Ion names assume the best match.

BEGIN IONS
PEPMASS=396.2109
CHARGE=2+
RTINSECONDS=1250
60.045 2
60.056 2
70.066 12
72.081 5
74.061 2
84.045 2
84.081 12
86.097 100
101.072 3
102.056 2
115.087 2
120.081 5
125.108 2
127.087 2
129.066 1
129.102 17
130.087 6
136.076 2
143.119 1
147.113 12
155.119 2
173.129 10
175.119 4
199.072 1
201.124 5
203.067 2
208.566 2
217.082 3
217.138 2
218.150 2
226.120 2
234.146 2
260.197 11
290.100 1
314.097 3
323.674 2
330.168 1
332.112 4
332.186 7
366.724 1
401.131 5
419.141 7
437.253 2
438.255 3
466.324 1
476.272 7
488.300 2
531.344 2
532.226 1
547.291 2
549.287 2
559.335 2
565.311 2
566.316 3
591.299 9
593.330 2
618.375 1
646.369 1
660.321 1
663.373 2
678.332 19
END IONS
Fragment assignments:
ion	m/z
y1 +K	147.113
y2 +I	260.197
y4 +SE	476.272
y5 +D	591.299
y6 +S	678.332
b2 +LS	201.124
b5 +DSE	532.226
y1-H2O	129.102
y1-NH3	130.087
y6-H2O	660.321
a2	173.129
internal-SE-H2O	199.072
internal-SD	203.067
internal-SE	217.082
internal-SDS	290.100
internal-DSE-H2O	314.097
internal-SEI	330.168
internal-DSE	332.112
internal-SDSE	419.141
S immonium	60.045
E-H2O immonium	84.045
K-NH3 immonium	84.081
L/I immonium	86.097
E immonium	102.056
Best hit: LSDSEIK
Estimated confidence: probable
PTMs: none
Elemental formula: C33H58N8O14
Precursor error: -0.0 ppm
Share of listed intensity explained: 71%
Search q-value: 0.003
Observed mass: 790.407 Da
Order taken from the database: S4-E5

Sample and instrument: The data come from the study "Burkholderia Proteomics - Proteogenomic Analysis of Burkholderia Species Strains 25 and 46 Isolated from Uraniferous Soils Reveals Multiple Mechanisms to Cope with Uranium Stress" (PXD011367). The sample comes from Burkholderia sp. H5.7(2011). Sample details: strain: SRS-46; genome: SAMN08567954; material: cells; treatment: untreated (no uranium); dose: 0 µM uranium; time: 1 day; medium: 4 M medium with 0.04% yeast extract. Enzyme used for proteolysis: trypsin. Spectra were acquired on Q Exactive.